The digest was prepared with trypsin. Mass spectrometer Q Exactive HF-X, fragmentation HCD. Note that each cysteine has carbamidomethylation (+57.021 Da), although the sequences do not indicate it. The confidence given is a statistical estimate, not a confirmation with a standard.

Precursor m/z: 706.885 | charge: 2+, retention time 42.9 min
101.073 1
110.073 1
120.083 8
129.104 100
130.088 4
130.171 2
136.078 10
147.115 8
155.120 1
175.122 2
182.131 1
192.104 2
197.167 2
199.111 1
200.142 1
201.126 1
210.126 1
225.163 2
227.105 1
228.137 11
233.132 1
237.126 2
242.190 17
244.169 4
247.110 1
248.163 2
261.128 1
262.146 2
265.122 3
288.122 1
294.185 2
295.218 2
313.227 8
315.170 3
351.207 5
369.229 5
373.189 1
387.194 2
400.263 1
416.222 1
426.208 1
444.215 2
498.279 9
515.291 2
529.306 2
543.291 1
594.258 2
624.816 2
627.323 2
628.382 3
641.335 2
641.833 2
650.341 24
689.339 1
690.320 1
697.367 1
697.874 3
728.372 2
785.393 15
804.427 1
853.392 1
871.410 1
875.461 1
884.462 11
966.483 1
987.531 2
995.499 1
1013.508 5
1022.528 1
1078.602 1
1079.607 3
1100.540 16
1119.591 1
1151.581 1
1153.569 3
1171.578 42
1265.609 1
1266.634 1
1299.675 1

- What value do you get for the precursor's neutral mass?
  1411.755 Da, calculated as (m/z − 1.00728) × 2.

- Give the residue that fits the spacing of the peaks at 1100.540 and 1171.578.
  The distance between the peaks is 71.038, which fits the residue mass of alanine (A), 71.037.

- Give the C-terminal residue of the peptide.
  It is lysine (K).

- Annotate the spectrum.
  y1-H2O	129.104
y11	1171.578
y12²⁺	650.341
b2	242.190
y10	1100.540
y7	785.393
y8	884.462
y4	498.279
y1	147.115
Imm-F	120.083
b3	313.227
y9	1013.508
y3	351.207
y1-NH3	130.088
p-H2O²⁺	697.874
y11-H2O	1153.569
y2	294.185
b5	529.306
y6	728.372
y5	627.323
b2-NH3	225.163
y12-NH3²⁺	641.833
b3-H2O	295.218
y12-H2O²⁺	641.335
internal-ASEV	387.194
internal-KA	200.142
internal-ASE	288.122
y9-H2O	995.499
internal-KASE	416.222
b11	1119.591
y12	1299.675
b4	400.263

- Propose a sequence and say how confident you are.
  IKASEVGTEFGFK [near certain]

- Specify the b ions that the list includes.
  b2, b3, b4, b5 and b11.

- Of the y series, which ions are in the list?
  y1, y2, y3, y4, y5, y6, y7, y8, y9, y10, y11 and y12.

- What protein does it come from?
  DsbA family protein (MX635_08235, A0AAW8R9R4, Carnobacterium divergens), residues 6 to 18 (shared; other genes: 1).

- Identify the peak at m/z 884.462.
  It is y8 at m/z 884.462: the last 8 residues (VGTEFGFK), charge 1+.